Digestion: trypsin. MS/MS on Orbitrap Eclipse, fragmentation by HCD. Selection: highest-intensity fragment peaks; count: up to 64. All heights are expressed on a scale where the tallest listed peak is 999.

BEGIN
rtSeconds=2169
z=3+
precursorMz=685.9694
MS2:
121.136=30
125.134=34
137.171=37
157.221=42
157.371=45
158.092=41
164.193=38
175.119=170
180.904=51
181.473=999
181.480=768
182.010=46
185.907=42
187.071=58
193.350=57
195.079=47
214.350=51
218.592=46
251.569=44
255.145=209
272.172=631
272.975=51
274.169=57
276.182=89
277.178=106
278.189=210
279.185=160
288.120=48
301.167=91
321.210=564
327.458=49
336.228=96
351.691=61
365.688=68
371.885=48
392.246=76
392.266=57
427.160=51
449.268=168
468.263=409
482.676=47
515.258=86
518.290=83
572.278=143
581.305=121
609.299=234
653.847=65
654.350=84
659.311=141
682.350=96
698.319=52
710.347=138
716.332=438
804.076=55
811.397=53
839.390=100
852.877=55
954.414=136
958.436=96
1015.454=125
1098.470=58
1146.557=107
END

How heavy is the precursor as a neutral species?
Taking the proton mass 1.00728 off the m/z and then multiplying by 3 gives 2054.886 Da.

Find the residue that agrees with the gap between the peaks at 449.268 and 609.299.
Peak-to-peak difference 160.031; matches cysteine (C) with carbamidomethylation, residue mass 160.031.

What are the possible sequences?
1) (+304.21)-SGC(+57.02)TEDSGGGQGSGGGEPR 0.99

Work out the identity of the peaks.
y1-17 158.09 | y1 175.12 | y2-17 255.15 | y2 272.17 | b1 392.25 | b2 449.27 | y5 515.26 | y6 572.28 | a3 581.31 | b3 609.30 | y7 659.31 | a4 682.35 | y8-18 698.32 | b4 710.35 | y8 716.33 | a5 811.40 | b5 839.39 | b6 954.41 | y11 958.44 | y12 1015.45 | b8 1098.47

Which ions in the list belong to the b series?
b1, b2, b3, b4, b5, b6 and b8.

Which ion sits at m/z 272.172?
At m/z 272.172: y2, corresponding to the last 2 residues (PR), charge 1+.

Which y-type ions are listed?
y1, y2, y5, y6, y7, y8, y11 and y12.